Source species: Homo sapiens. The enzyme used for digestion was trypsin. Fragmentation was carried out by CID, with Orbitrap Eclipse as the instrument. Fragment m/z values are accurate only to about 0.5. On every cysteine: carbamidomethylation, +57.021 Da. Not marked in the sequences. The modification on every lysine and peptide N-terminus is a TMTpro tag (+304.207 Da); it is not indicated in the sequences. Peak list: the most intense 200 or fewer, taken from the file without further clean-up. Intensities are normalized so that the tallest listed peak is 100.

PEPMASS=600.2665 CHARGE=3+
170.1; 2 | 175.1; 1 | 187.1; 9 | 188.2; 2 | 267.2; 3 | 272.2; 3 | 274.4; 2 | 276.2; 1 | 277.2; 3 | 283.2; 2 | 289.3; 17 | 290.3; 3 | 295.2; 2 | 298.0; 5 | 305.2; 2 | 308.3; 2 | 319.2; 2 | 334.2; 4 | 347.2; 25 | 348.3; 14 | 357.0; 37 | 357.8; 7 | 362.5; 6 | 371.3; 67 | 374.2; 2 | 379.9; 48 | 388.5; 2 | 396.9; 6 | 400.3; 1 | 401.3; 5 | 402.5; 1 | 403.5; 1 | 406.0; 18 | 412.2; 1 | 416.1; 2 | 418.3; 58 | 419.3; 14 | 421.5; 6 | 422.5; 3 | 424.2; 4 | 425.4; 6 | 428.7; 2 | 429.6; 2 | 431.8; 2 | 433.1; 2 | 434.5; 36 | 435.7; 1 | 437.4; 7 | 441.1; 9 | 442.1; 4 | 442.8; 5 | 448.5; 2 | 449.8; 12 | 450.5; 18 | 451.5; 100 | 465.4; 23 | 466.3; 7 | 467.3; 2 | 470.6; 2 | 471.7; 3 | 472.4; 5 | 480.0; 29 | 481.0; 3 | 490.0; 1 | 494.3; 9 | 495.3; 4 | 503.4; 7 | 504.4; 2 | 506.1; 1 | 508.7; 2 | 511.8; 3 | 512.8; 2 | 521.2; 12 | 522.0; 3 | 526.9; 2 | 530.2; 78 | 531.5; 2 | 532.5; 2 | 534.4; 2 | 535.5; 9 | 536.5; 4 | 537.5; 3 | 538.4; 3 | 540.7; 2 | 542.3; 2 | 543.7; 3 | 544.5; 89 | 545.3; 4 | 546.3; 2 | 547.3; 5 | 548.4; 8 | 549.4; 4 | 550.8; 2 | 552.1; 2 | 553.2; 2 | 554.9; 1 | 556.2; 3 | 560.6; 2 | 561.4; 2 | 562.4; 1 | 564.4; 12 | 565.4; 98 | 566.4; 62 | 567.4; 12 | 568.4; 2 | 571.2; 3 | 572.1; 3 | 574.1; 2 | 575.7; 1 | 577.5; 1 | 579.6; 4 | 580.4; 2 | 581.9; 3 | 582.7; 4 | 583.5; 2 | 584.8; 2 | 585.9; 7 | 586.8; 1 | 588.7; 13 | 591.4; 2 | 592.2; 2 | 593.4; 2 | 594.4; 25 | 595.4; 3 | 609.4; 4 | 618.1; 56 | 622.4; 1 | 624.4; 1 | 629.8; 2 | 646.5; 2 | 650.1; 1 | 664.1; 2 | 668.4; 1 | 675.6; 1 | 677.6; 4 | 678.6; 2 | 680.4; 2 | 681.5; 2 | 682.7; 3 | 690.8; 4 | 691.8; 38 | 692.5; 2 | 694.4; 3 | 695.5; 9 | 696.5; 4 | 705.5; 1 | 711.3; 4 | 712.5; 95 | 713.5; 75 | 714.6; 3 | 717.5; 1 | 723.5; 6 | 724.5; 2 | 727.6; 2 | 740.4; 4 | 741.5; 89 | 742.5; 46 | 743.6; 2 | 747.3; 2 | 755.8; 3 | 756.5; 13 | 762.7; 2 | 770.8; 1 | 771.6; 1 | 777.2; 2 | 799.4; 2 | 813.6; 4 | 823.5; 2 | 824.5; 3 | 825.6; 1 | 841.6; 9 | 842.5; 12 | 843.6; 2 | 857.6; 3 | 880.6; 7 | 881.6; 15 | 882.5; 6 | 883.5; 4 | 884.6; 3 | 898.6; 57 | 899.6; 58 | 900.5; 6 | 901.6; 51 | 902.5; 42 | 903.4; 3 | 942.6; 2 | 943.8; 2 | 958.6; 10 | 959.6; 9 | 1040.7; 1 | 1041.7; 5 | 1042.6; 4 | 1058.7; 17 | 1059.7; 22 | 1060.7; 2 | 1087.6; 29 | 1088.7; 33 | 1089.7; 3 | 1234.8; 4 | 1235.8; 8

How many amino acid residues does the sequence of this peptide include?
Residue count: 11.

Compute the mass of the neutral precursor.
In daltons, 1797.778, from (m/z − 1.00728) × 3.

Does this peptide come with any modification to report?
No, none to report.

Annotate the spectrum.
m/z 289.3: y2
m/z 357.0: y5^2
m/z 401.3: y3-NH3
m/z 402.5: y3-NH3 iso1
m/z 418.3: y3
m/z 419.3: y3 iso1
m/z 437.4: a1
m/z 449.8: y7^2
m/z 451.5: b4^2
m/z 465.4: b1
m/z 466.3: b1 iso1
m/z 480.0: b5^2
m/z 530.2: y8^2
m/z 535.5: b6-H2O^2
m/z 544.5: b6^2
m/z 548.4: y4-NH3
m/z 549.4: y4-NH3 iso1
m/z 565.4: y4
m/z 594.4: b2
m/z 595.4: b2 iso1
m/z 618.1: b7^2
m/z 691.8: b8^2
m/z 695.5: y5-NH3
m/z 696.5: y5-NH3 iso1
m/z 712.5: y5
m/z 723.5: b3-H2O
m/z 724.5: b3-H2O iso1
m/z 741.5: b3
m/z 742.5: b3 iso1
m/z 841.6: y6
m/z 881.6: y7-NH3
m/z 882.5: y7-NH3 iso1
m/z 898.6: y7
m/z 901.6: b4
m/z 958.6: b5
m/z 1058.7: y8
m/z 1087.6: b6

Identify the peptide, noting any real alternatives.
CEFCGEFFENR
Confidence: very strong
Other candidates: none found

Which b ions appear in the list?
b1, b2, b3, b4, b5, b6, b7 and b8.

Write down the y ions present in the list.
y2, y3, y4, y5, y6, y7 and y8.